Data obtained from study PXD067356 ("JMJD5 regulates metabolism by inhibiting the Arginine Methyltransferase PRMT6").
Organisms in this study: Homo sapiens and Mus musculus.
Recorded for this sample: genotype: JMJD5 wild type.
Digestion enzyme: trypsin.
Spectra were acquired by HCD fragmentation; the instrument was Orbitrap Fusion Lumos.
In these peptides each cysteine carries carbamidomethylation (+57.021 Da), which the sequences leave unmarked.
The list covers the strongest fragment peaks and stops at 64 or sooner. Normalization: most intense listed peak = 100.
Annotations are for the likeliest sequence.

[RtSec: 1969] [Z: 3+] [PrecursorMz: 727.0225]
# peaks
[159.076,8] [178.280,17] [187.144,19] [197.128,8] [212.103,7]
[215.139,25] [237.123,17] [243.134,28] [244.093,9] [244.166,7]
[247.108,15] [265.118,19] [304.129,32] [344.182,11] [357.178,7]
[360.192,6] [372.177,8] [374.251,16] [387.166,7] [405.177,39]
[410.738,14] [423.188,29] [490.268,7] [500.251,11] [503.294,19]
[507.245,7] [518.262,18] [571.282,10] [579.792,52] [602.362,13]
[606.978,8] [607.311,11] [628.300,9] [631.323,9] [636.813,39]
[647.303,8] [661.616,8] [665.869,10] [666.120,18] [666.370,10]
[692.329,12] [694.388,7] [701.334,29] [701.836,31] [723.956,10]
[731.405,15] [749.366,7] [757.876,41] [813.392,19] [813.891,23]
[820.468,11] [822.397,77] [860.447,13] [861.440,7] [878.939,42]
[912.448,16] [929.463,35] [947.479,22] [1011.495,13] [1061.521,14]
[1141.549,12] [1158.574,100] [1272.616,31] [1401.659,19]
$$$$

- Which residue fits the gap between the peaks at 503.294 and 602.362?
  Peak-to-peak difference 99.068; matches valine (V), residue mass 99.068.

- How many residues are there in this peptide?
  19 residues long.

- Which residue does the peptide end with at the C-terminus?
  That is lysine (K).

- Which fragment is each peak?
  - 374.25: y3+
- 503.29: y4+
- 602.36: y5+
- 731.41: y6+
- 860.45: y7+
- 947.48: y8+
- 1061.52: y9+
- 1158.57: y10+
- 579.79: y10++
- 1272.62: y11+
- 636.81: y11++
- 1401.66: y12+
- 701.33: y12++
- 757.88: y13++
- 822.40: y14++
- 878.94: y15++
- 929.46: y16++
- 159.08: b2+
- 423.19: b4+
- 1141.55: y10-NH3+
- 571.28: y10-NH3++
- 628.30: y11-NH3++
- 692.33: y12-H2O++
- 749.37: y13-NH3++
- 813.39: y14-H2O++
- 813.89: y14-NH3++
- 304.13: b3-H2O+
- 405.18: b4-H2O+
- 518.26: b5-H2O+
- 647.30: b6-H2O+
- 187.14: int TI-CO
- 197.13: int TI-H2O
- 212.10: int NP
- 215.14: int TI
- 237.12: int TY-CO
- 243.13: int IE
- 244.09: int EN
- 247.11: int TY-H2O
- 265.12: int TY
- 344.18: int TIE
- 357.18: int LEN
- 372.18: int ELE
- 507.25: int YTIE
- 701.84: y12++ isotope

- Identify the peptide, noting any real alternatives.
  GTYTIELENPNSEEVEARK
P(correct): 0.99
Alternative assignments: n/a

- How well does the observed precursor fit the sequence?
  The m/z should be 727.0220 in theory, so the error is +0.7 ppm.